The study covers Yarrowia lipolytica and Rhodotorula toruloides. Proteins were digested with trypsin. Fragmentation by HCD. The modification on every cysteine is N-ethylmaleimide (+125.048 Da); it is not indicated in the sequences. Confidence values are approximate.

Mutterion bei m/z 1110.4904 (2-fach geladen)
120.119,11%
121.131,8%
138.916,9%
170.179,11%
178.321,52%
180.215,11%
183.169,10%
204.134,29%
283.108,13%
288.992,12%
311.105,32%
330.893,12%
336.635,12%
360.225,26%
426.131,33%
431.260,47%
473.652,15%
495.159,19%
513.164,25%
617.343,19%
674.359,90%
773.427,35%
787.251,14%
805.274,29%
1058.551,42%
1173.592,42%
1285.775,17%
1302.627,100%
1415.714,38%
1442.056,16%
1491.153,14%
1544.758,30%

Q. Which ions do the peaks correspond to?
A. 204.13 y2+ +GK; 360.23 y4+ +GV; 431.26 y5+ +A; 617.34 y6+ +W; 674.36 y7+ +G; 773.43 y8+ +V; 1058.55 y11+ +GEV; 1173.59 y12+ +D; 1302.63 y13+ +E; 1415.71 y14+ +I; 1544.76 y15+ +E; 311.11 b2+ +M(+15.99)Y; 426.13 b3+ +D; 513.16 b4+ +S; 805.27 b6+ +YE; 495.16 b4-H2O+; 787.25 b6-H2O+; 283.11 a2+

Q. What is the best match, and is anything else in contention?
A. M(+15.99)YDSYEIEDGEVVGWAGVGK (99%)

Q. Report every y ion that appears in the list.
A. y2, y4, y5, y6, y7, y8, y11, y12, y13, y14 and y15.

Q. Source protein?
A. Thiazole biosynthetic enzyme (FGENESH: predicted gene_9.38, A0A0K3CNT2, Rhodotorula toruloides), residues 355 to 374.